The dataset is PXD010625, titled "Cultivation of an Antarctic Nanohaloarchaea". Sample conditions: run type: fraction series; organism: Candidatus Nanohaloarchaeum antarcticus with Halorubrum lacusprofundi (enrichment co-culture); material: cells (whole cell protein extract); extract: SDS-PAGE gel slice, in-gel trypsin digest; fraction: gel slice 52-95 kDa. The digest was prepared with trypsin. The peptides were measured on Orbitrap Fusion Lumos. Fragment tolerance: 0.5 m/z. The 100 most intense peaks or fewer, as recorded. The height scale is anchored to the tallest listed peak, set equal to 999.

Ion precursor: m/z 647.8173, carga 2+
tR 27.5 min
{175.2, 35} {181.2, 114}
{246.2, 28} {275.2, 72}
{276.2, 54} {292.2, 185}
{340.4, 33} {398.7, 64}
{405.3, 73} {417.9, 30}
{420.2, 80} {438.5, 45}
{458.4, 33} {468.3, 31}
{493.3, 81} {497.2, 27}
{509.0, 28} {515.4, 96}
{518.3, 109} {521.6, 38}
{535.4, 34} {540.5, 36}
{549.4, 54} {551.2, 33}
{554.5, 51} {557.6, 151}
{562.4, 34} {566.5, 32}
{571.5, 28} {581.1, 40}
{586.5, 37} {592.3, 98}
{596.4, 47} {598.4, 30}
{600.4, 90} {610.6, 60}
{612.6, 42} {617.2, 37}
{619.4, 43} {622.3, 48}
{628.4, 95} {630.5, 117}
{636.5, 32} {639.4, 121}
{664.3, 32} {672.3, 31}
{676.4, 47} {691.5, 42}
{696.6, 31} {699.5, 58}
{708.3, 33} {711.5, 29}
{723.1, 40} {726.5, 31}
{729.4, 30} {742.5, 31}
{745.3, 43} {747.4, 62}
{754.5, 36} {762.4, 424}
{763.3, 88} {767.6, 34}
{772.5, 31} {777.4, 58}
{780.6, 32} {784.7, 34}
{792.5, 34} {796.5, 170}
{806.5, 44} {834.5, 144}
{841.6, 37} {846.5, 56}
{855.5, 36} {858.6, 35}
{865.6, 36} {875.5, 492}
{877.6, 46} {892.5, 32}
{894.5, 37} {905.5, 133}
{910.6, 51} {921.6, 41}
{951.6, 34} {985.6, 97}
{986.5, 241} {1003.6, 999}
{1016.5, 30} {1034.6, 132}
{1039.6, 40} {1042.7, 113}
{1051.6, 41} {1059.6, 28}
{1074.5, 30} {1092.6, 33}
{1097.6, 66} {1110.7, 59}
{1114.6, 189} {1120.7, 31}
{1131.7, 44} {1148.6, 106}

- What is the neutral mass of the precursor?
  1293.620 Da, found by subtracting 1.00728 from the m/z and multiplying the difference by 2.

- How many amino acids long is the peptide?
  Number of residues: 10.

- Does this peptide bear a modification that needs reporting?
  No reportable modification.

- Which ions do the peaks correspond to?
  y1 = 175.2, b2-NH3 = 275.2, y2 = 276.2, b2 = 292.2, y3 = 405.3, b3 = 420.2, y8-H2O(2+) = 493.3, b4-H2O = 515.4, y4 = 518.3, y6 = 762.4, y6 13C = 763.3, b6 = 777.4, y7 = 875.5, y8-H2O = 985.6, y8-NH3 = 986.5, y8 = 1003.6, a9 = 1092.6, y9-NH3 = 1114.6, b9 = 1120.7, y9 = 1131.7

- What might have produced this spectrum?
  YQQLDEIETR
P(correct): 99%

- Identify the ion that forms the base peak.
  m/z 1003.6: y8, the last 8 residues (QLDEIETR), charge 1+.